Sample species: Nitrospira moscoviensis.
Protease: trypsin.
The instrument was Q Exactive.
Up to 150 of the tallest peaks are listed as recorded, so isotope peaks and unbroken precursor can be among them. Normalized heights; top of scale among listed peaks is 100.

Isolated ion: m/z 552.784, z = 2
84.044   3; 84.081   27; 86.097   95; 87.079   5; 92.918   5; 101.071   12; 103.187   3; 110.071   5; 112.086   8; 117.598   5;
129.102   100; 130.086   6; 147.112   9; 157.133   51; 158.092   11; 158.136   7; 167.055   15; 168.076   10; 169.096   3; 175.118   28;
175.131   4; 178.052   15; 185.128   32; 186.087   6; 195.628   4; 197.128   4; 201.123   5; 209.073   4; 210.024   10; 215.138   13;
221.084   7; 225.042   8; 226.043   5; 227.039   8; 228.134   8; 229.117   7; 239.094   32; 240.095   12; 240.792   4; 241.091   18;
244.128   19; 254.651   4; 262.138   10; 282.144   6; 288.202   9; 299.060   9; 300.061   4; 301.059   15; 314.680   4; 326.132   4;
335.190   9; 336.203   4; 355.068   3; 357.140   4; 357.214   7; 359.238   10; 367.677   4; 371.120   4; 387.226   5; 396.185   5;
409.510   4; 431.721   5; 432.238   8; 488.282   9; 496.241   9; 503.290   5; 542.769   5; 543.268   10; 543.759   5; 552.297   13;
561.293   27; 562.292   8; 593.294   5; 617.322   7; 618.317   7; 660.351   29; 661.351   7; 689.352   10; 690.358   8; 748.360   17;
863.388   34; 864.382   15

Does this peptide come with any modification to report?
No, none to report.

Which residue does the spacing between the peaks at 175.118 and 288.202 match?
The spacing of 113.084 matches leucine or isoleucine (L/I), whose residue mass is 113.084.

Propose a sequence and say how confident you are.
IKDMEAELR
Reliability: 90%

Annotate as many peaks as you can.
* 84.044 = E-H2O immonium
* 84.081 = K-NH3 immonium
* 86.097 = L/I immonium
* 112.086 = R-NH3 immonium
* 158.092 = y1-NH3
* 175.118 = y1
* 288.202 = y2
* 357.214 = b3
* 488.282 = y4
* 496.241 = y8 2+
* 617.322 = y5
* 748.360 = y6
* 863.388 = y7

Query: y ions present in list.
y1, y2, y4, y5, y6, y7 and y8.

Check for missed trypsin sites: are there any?
The missed-cleavage count is 1, with no cut after K2.